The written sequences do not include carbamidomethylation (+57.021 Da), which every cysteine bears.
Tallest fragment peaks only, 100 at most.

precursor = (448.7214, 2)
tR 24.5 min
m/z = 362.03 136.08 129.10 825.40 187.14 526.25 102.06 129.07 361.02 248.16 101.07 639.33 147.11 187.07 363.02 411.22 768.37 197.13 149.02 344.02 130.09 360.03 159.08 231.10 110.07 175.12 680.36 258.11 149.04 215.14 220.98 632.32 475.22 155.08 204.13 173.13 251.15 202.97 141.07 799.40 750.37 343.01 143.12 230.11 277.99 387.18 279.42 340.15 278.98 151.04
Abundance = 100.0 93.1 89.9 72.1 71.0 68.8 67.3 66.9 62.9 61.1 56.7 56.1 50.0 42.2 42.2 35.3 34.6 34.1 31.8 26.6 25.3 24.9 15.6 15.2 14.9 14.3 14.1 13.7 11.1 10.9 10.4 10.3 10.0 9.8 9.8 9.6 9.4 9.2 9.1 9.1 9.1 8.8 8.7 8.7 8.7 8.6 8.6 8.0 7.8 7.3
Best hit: AGEIDYTK
Conf.: 99%
Mods: none
Theoretical neutral mass: 895.4287 Da
Precursor error: -0.5 ppm
Intensity explained: 58%
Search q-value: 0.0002
Neutral mass: 895.428 Da
Order not shown by the fragments: none
Fragment ions: 136.08 (immonium Y); 129.10 (y1-H2O); 825.40 (y7); 526.25 (y4); 102.06 (immonium E); 129.07 (b2); 248.16 (y2); 101.07 (a2); 639.33 (y5); 147.11 (y1); 187.07 (internal GE); 411.22 (y3); 768.37 (y6); 130.09 (y1-NH3); 159.08 (internal GE-CO); 258.11 (b3); 750.37 (y6-H2O); 230.11 (a3)

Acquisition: The protein sample was treated with trypsin for digestion. Acquired on Q Exactive HF with HCD.